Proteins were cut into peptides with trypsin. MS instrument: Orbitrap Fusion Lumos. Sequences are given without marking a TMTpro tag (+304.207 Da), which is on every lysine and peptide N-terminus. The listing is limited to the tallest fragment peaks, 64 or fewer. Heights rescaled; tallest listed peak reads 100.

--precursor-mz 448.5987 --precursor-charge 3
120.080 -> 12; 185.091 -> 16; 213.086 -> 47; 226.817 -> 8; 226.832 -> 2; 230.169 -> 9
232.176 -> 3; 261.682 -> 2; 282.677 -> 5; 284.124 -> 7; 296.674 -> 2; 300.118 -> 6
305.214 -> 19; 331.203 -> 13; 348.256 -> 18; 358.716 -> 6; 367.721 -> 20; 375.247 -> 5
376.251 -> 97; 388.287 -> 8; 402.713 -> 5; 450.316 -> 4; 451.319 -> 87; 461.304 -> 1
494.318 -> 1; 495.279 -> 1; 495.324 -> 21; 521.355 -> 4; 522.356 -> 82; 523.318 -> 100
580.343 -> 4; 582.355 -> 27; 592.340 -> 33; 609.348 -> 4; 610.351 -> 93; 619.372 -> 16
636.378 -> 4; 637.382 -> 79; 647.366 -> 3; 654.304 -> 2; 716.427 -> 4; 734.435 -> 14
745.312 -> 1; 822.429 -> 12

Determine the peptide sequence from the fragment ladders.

Precursor m/z = 448.5987, charge = 3+, neutral mass = 1342.774 Da.

For the y series, read from the C-terminus and start from water plus a proton (19.018):
y1 451.319: +432.301 = K(+304.21)
y2 522.356: +71.037 = A
y3 637.382: +115.026 = D
y4 734.435: +97.053 = P
From the last y ion to the intact peptide (MH+): 609.35 = a gap of unknown composition

b series | from N-terminus | start H+ (1.007):
b1 376.251: +375.244 = A with the terminal +304.21
b2 523.318: +147.067 = F
b3 610.351: +87.033 = S
b5 822.429: +212.078 = a gap consistent with D + P
Delta mass, final b ion to full peptide (MH+ minus water): 503.34 = a gap consistent with A + K(+304.21)

With a calculated mass of 1342.774 Da, AFSPDAK is the matched peptide.

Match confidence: 99%
Fragment assignments: 451.319 is y1+ | 522.356 is y2+ | 261.682 is y2++ | 637.382 is y3+ | 734.435 is y4+ | 367.721 is y4++ | 376.251 is b1+ | 523.318 is b2+ | 610.351 is b3+ | 822.429 is b5+ | 619.372 is y3-H2O+ | 716.427 is y4-H2O+ | 358.716 is y4-H2O++ | 592.340 is b3-H2O+ | 348.256 is a1+ | 495.324 is a2+ | 582.355 is a3+ | 185.091 is internal-SP | 213.086 is internal-PD | 284.124 is internal-PDA | 300.118 is internal-SPD | 120.080 is Imm-F | 305.214 is intact tag